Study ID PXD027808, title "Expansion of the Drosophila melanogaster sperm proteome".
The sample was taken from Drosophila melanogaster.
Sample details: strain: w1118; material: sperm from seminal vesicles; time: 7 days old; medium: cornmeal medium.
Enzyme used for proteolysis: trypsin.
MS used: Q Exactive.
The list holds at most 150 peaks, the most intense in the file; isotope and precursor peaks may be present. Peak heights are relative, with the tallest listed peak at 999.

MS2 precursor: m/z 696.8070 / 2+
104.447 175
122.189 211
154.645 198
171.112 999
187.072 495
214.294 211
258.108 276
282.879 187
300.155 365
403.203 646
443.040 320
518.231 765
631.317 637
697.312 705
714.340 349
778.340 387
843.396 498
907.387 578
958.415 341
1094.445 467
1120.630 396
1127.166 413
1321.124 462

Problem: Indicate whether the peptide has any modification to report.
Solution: Affirmative: oxidation on M7.

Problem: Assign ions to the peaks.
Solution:
403.203 → y3 +NNR
518.231 → y4 +D
631.317 → y5 +L
778.340 → y6 +M[Oxidation]
907.387 → y7 +E
171.112 → b2 +LG
300.155 → b3 +E
843.396 → y7-CH4SO
958.415 → y8-CH4SO
187.072 → internal GE
258.108 → internal GEA

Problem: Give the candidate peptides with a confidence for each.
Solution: LGEADEM[Oxidation]LDNNR
Estimated confidence: almost certain

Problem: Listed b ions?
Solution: b2 and b3.

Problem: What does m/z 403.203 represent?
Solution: The annotation at m/z 403.203 is y3, which stands for the last 3 residues (NNR), charge 1+.

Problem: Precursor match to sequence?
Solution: Against the calculated m/z of 696.8066, the error is +0.5 ppm.